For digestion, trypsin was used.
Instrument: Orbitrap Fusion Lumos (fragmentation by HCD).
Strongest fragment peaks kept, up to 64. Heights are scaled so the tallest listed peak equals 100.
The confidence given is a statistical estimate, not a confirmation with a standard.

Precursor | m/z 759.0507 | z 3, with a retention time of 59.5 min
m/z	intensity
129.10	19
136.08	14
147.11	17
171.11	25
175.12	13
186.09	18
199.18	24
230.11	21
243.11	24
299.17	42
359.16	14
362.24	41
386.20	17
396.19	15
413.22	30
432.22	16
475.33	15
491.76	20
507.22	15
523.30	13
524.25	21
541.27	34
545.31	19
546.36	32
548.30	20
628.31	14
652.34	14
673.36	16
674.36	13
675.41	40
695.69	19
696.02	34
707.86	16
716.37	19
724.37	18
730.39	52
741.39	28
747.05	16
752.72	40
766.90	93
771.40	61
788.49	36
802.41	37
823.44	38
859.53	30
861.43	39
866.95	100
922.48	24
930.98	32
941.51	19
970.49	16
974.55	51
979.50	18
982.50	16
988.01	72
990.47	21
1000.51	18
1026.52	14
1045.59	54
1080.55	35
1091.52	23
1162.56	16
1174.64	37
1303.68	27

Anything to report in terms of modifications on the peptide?
No modifications to list.

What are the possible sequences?
VPSAVGYQPTLATEMGQLQER
Conf.: 99%

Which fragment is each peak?
y6 730.39, y7 861.43, b8 802.41, y9 1091.52, y8 990.47, y4 545.31, b10 1000.51, y10 1162.56, y3 432.22, b10-H2O 982.50, y5 673.36, immonium Y 136.08, b7 674.36, y1 175.12
Apparently also in the isolation window: LGQNQSITQEEADALEAISKK/3 at m/z 758.39, with y1 147.11, b2 171.11, b3 299.17, y3 362.24, b4 413.22, y4 475.33, b5 541.27, y5 546.36, b6 628.31, y6 675.41, b7 741.39, y7 788.49, y8 859.53, b9 970.49, y9 974.55, y10 1045.59, y11 1174.64, y12 1303.68